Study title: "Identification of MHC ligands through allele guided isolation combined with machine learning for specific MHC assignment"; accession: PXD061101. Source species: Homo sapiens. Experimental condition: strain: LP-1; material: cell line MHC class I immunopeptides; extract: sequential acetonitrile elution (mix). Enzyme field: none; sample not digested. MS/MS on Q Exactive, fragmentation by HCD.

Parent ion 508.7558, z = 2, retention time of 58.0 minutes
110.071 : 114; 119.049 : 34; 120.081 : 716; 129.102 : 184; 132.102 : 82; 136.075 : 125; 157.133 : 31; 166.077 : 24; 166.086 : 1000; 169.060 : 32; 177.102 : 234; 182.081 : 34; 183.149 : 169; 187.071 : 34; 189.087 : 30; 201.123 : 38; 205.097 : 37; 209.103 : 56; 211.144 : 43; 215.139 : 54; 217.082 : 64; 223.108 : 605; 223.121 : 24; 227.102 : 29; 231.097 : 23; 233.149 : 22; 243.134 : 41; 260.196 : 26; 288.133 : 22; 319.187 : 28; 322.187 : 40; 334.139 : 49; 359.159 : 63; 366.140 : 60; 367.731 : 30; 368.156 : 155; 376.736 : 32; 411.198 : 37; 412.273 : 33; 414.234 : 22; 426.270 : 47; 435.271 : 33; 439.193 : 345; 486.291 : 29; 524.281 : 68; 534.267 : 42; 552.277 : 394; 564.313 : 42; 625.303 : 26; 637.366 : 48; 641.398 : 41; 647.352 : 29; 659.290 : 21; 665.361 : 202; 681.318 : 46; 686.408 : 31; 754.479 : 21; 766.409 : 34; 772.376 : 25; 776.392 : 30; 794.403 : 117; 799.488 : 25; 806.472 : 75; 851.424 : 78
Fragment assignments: {"166.086": "y(1)", "223.108": "y(2)", "231.097": "b(2)", "368.156": "b(3)", "439.193": "b(4)", "552.277": "b(5)", "665.361": "b(6)", "794.403": "b(7)", "851.424": "b(8)", "205.097": "y(2)-H2O", "334.139": "y(3)-H2O", "534.267": "b(5)-H2O", "647.352": "b(6)-H2O", "776.392": "b(7)-H2O", "411.198": "a(4)", "524.281": "a(5)", "637.366": "a(6)", "766.409": "a(7)", "169.060": "int EG-H2O", "187.071": "int EG", "209.103": "int HA", "215.139": "int LE-CO", "243.134": "int LE", "322.187": "int HAL", "435.271": "int HALL", "110.071": "imm H", "120.081": "imm F"}
Possible identities:
#1 TEHALLEGF (99%)
Mass error: -0.4 ppm
Intensity explained: 70%
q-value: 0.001
Residues whose order the peaks leave open: T1-E2